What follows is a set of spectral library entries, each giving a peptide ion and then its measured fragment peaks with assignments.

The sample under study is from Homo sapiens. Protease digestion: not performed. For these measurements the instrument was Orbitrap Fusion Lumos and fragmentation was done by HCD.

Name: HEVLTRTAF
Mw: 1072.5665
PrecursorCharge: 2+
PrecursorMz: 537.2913
x: [807.473, 936.515, 267.109, 219.149, 110.071, 713.395, 708.404, 120.081, 828.422, 239.114, 247.144, 249.098, 362.171, 595.320, 348.167, 366.177, 519.280, 944.448, 454.751, 811.398, 463.756, 583.282, 299.062, 528.287, 422.707, 696.369, 357.201, 844.405, 698.310, 918.506, 416.038, 340.197, 582.299, 129.102, 468.256, 697.324, 132.102, 502.299, 221.103, 166.086, 419.232, 479.262, 616.342, 440.753, 138.066, 209.103, 455.222, 789.456, 414.194, 943.467, 864.379, 201.124, 281.051, 368.708, 565.274, 244.093, 229.118, 876.446, 504.106, 136.076, 810.410, 515.273, 927.502, 494.272]
ab: [100, 73, 47, 41, 40, 33, 28, 23, 23, 19, 12, 11, 10, 10, 10, 10, 9, 9, 9, 8, 8, 7, 7, 7, 7, 6, 6, 6, 5, 5, 4, 4, 4, 4, 4, 4, 4, 4, 4, 4, 3, 3, 3, 3, 3, 3, 3, 3, 3, 3, 3, 3, 3, 3, 2, 2, 2, 2, 2, 2, 2, 2, 2, 2]
annotation: ["y7+", "y8+", "b2+", null, "imm H", null, "y6+", "imm F", null, "a2+", null, "b2-H2O+", null, "y5+", "b3-H2O+", "b3+", null, null, "b8++", null, null, null, null, "p-H2O++", null, null, null, null, null, "y8-H2O+", null, null, null, null, null, null, null, null, null, "y1+", "b7++", "b4+", null, null, null, null, null, "y7-H2O+", null, null, null, "int. EV-CO", null, "b6++", null, null, "int. EV", null, null, null, null, null, null, "y4+"]
Confidence: very strong

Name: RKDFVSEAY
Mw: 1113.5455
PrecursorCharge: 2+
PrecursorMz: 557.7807
x: [862.442, 182.081, 933.480, 253.118, 646.368, 136.076, 467.244, 129.102, 453.246, 417.731, 217.082, 905.487, 165.055, 834.429, 733.402, 595.327, 444.241, 618.379, 431.724, 288.119, 120.081, 458.238, 715.386, 422.718, 547.300, 400.232, 345.209, 816.399, 444.737, 745.364, 353.206, 189.087, 717.406, 309.690, 729.366, 110.071, 513.313, 249.160, 525.809, 771.401, 402.722, 529.275, 201.123, 270.108, 476.251, 786.424, 449.232, 549.278, 393.718, 201.087, 358.197, 233.165, 845.421, 804.439, 619.373, 616.316, 951.485, 763.377, 171.113, 207.113, 143.118, 199.072, 413.714, 536.318]
ab: [100, 84, 68, 64, 58, 51, 41, 36, 36, 31, 29, 27, 25, 23, 23, 22, 22, 20, 20, 19, 19, 16, 15, 14, 14, 13, 13, 12, 12, 11, 11, 11, 11, 10, 10, 9, 9, 9, 9, 9, 8, 8, 8, 8, 8, 8, 7, 7, 7, 7, 7, 7, 7, 7, 6, 6, 6, 6, 6, 6, 6, 6, 6, 6]
annotation: ["b7+", "y1+", "b8+", "y2+", "b5+", "imm Y", "b8++", null, null, null, "int. SE", "a8+", null, null, "b6+", null, null, null, "b7++", "int. SEA", "imm F", "b8-H2O++", "b6-H2O+", "b7-H2O++", "b4+", "b3+", null, null, null, null, null, "int. SE-CO", null, null, null, null, null, null, null, null, null, null, null, "int. SEA-H2O", null, null, null, null, null, "int. EA", "b6-H2O++", null, "b7-NH3+", null, null, null, null, null, null, null, null, "int. SE-H2O", null, null]
Confidence: very strong